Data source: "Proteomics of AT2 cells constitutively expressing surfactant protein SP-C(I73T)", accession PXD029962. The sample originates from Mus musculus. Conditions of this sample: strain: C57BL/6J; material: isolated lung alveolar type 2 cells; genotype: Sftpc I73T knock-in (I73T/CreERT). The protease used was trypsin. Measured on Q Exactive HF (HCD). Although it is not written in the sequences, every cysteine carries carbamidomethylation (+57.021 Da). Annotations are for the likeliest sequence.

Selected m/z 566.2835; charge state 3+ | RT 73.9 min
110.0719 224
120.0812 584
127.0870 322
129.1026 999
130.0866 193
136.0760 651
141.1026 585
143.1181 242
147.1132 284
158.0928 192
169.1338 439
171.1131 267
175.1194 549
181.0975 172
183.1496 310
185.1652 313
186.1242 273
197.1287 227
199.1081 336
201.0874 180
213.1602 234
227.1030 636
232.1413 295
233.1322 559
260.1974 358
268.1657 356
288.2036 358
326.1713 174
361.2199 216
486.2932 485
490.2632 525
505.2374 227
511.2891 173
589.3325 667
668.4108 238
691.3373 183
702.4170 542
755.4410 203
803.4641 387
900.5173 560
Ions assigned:
129.1026,y1-H2O
147.1132,y1
130.0866,y1-NH3
Proposed sequence: AMGSQVLVDCSTLTSK 60%
Observed mass: 1695.829 Da